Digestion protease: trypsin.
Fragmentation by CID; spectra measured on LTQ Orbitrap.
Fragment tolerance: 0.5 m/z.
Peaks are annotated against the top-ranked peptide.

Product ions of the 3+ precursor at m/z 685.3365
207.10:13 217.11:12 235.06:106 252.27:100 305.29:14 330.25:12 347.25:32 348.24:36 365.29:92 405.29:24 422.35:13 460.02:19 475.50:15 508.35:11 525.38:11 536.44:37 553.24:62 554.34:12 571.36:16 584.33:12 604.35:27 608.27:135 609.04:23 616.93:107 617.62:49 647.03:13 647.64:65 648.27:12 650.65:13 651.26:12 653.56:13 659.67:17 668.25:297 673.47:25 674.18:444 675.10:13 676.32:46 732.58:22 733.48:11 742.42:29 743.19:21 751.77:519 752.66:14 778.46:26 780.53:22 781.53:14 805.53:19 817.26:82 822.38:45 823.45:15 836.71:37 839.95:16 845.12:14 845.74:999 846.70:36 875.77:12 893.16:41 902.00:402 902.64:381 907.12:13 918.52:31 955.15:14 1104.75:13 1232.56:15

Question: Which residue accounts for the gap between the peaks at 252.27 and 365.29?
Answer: A gap of 113.02 fits leucine or isoleucine (L/I), residue mass 113.08.

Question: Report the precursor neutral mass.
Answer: In daltons, 2052.988, from (m/z − 1.00728) × 3.

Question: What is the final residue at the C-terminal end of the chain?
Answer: Lysine, K.

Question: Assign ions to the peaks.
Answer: 604.35 y(6)+; 732.58 y(7)+; 918.52 y(8)+; 616.93 y(10)++; 674.18 y(11)++; 751.77 y(13)++; 817.26 y(14)++; 845.74 y(15)++; 902.00 y(16)++; 647.64 y(17)+++; 252.27 b(2)+; 365.29 b(3)+; 553.24 b(5)+; 822.38 b(8)+; 742.42 y(13)-H2O++; 893.16 y(16)-H2O++; 235.06 b(2)-NH3+; 347.25 b(3)-H2O+; 348.24 b(3)-NH3+; 405.29 b(4)-NH3+; 608.27 y(10)-NH3++ or y(10)-H2O++; 554.34 b(5)+ M+1; 733.48 y(7)+ M+1; 823.45 b(8)+ M+1

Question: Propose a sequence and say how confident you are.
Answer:
- NHIGMPGDQWWKEVATGK, 99%

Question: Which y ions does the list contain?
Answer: y6, y7, y8, y10, y11, y13, y14, y15, y16 and y17.

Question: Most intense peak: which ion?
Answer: m/z 845.74, ion y(15)++, the last 15 residues (GMPGDQWWKEVATGK), charge 2+.

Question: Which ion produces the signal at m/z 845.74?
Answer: The peak at m/z 845.74 is y(15)++: the last 15 residues (GMPGDQWWKEVATGK), charge 2+.